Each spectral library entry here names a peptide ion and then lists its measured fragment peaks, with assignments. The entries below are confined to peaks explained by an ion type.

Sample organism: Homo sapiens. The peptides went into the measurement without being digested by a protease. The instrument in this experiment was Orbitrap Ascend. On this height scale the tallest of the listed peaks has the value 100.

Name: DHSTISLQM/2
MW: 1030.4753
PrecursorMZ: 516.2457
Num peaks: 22
110.0715 4 H immonium
150.0584 24 y1+
173.1286 19 int(IS-CO)
201.1236 16 int(IS)
242.1507 11 int(LQ)
253.0938 25 b2+
260.1070 37 y2-H2O+
261.0911 22 y2-NH3+
278.1181 9 y2+
340.1260 6 b3+
368.6829 4 b7-H2O++
423.1625 20 b4-H2O+
441.1733 12 b4+
526.2653 5 a5+
536.2466 24 b5-H2O+
554.2575 28 b5+
623.2792 100 b6-H2O+
641.2910 57 b6+
736.3627 53 b7-H2O+
754.3742 22 b7+
864.4247 8 b8-H2O+
882.4296 24 b8+
Conf.: 99%

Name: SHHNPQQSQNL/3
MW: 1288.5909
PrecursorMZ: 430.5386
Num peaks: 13
110.0712 11 H immonium
132.1020 14 y1+
225.0987 14 b2+
342.6473 9 b6-NH3++
344.1465 19 b3-H2O+
351.1585 25 b6++
362.1564 15 b3+
406.6761 10 b7-NH3++
476.1985 34 b4+
701.3107 18 b6+
829.3699 100 b7+
898.3839 81 b8-H2O+
916.4055 75 b8+
Conf.: 99%